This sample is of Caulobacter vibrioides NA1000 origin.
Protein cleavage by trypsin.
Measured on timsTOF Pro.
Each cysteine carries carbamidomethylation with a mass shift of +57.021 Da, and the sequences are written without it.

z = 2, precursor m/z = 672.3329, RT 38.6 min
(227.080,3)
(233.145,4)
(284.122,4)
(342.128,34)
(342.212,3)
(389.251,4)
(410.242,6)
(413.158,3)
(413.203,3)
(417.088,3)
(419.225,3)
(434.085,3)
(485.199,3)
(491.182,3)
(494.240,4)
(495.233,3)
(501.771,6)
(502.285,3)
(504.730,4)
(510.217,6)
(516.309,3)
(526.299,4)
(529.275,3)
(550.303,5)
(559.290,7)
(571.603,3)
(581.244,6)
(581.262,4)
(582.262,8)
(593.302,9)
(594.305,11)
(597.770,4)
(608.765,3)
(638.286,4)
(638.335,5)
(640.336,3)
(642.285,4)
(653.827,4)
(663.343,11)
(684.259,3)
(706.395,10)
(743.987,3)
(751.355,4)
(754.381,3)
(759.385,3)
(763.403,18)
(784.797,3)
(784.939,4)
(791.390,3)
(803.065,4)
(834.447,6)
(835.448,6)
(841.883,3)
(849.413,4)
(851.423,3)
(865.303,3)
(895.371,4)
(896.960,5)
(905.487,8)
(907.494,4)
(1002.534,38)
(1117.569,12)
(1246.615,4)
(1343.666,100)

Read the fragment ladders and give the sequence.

The precursor has m/z 672.3329 and charge 2+, which gives a neutral mass of 1342.651 Da.

y series, C-terminal residue first, counted from water plus a proton (19.018):
y 494.240: +475.222 = a stretch that the mass alone does not identify
y 593.302: +99.062 = V
y 706.395: +113.093 = L/I
y 763.403: +57.008 = G
y 834.447: +71.044 = A
y 905.487: +71.040 = A
y 1002.534: +97.047 = P
y 1117.569: +115.035 = D
y 1246.615: +129.046 = E
How far from the last y ion to MH+? 97.04 = P

Take a proton (1.007) as the start and read the b series from the N-terminus:
b 342.128: +341.121 = a stretch that the mass alone does not identify
b 510.217: +168.089 = maybe A + P; order not shown
b 581.262: +71.045 = A
b 638.286: +57.024 = G
b 751.355: +113.069 = L/I

These steps get as far as PEDPAAGLV<gap 475.222>, leaving the gaps open. L stands for leucine or isoleucine, which have the same mass.

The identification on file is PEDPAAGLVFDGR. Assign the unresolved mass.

- FDGR: calculated 475.218, observed 475.222
Its calculated mass is 1342.652 Da, and the precursor gives 1342.651.

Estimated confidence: 99%
Peak identities:
m/z 342.128: b3+
m/z 410.242: internal PAAGL
m/z 494.240: y4+
m/z 501.771: y10++
m/z 510.217: b5+
m/z 559.290: y11++
m/z 581.262: b6+
m/z 593.302: y5+
m/z 638.286: b7+
m/z 706.395: y6+
m/z 751.355: b8+
m/z 763.403: y7+
m/z 834.447: y8+
m/z 835.448: y8+ isotope
m/z 905.487: y9+
m/z 1002.534: y10+
m/z 1117.569: y11+
m/z 1246.615: y12+
m/z 1343.666: precursor+